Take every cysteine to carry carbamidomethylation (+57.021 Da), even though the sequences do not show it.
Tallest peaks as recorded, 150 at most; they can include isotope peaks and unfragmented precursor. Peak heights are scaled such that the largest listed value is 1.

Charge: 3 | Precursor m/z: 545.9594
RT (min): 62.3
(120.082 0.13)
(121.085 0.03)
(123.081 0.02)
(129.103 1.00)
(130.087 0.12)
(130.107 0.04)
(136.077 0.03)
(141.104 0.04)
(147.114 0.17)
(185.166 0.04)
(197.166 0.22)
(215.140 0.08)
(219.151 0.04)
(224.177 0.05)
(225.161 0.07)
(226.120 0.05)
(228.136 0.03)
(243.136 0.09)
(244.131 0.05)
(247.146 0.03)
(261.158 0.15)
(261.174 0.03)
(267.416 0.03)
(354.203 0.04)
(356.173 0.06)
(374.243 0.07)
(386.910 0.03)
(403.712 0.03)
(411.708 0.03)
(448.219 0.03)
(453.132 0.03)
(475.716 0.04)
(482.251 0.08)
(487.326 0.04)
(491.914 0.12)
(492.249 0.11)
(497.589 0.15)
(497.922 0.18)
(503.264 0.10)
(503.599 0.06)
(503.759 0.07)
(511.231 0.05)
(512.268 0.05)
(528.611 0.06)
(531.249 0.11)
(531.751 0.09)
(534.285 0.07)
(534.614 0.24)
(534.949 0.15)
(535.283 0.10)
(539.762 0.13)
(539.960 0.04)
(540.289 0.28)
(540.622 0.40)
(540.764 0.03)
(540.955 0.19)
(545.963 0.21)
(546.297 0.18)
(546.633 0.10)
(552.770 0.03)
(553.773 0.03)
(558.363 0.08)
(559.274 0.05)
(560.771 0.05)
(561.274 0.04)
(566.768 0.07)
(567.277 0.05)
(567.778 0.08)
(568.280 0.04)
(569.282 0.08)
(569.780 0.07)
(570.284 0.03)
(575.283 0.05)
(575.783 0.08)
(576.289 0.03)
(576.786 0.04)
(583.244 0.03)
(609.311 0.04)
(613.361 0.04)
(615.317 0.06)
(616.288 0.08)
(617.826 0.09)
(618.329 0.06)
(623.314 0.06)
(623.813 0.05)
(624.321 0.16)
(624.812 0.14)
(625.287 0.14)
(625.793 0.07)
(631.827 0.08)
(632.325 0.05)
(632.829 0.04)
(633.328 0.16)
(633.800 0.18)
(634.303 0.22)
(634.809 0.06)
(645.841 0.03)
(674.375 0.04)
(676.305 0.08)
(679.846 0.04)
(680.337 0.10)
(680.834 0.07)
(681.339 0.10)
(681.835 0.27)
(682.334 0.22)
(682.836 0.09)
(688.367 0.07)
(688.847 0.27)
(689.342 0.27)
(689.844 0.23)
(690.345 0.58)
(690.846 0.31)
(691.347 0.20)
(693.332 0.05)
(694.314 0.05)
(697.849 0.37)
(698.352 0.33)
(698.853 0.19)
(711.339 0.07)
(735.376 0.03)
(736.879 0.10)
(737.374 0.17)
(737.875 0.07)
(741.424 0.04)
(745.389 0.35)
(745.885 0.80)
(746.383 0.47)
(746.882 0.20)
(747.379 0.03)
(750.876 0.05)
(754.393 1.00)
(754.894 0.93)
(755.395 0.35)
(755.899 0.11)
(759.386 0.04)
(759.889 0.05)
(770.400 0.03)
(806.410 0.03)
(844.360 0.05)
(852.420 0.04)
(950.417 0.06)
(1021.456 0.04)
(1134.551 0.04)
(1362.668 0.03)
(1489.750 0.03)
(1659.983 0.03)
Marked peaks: y13^2+ (754.393) | y1-H2O (129.103) | y13^2+ M+1 (754.894) | y13-NH3^2+ (745.885) | y13-NH3^2+ M+1 (746.383) | precursor-NH3^3+ M+1 (540.622) | y12^2+ (697.849) | b13^2+ (745.389) | y13^2+ M+2 (755.395) | y12^2+ M+1 (698.352) | precursor-NH3^3+ (540.289) | y12-H2O^2+ (688.847) | y12-H2O^2+ M+1 (689.342) | y12-H2O^2+ M+2 (689.844) | precursor^3+ (545.963) | y13-NH3^2+ M+2 (746.882) | y12^2+ M+2 (698.853) | precursor-NH3^3+ M+2 (540.955) | precursor^3+ M+1 (546.297) | b13-NH3^2+ M+1 (737.374) | y1 (147.114) | y11-H2O^2+ (624.321) | y11^2+ (633.328) | y2 (261.158) | y11-NH3^2+ (624.812) | b9^2+ (539.762) | y1-NH3 (130.087) | b9-NH3^2+ (531.249) | y13^2+ M+3 (755.899) | y9-H2O^2+ (503.264) | b13-NH3^2+ (736.879) | precursor^3+ M+2 (546.633) | b9-NH3^2+ M+1 (531.751) | int. LE (243.136) | b11^2+ (631.827) | int. LE-CO (215.140) | y10-H2O^2+ (567.778) | y5 (558.363) | y3 (374.243) | b12^2+ (688.367) | y6 (711.339) | b2-NH3 (225.161) | b13-NH3^2+ M+2 (737.875) | b10-NH3^2+ (566.768) | b11-NH3^2+ (623.314) | y6^2+ (356.173) | b2-H2O (224.177) | b10^2+ (575.283) | y6-H2O (693.332) | b11^2+ M+1 (632.325) | y9^2+ (512.268) | y6-NH3 (694.314) | b11-NH3^2+ M+1 (623.813) | y2-NH3 (244.131) | y1-H2O M+1 (130.107) | b6 (741.424) | y10-H2O^2+ M+1 (568.280) | b5 (613.361) | y4 (487.326) | b3-NH3 (354.203) | y10-H2O (1134.551) | precursor-H2O^3+ (539.960) | b11^2+ M+2 (632.829) | b12-NH3^2+ (679.846) | b13 (1489.750) | y13-NH3^2+ M+3 (747.379) | y7-H2O (806.410) | int. LN (228.136) | y7-H2O^2+ (403.712)
Ranked matches: {"KLEIEQALDAILNK + a calcium ion in place of two protons (+37.947 Da) (site open)": "90%"}
Measured neutral mass: 1634.856 Da

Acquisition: The digest was prepared with trypsin. How were the spectra acquired? On Orbitrap Exploris 480, using HCD.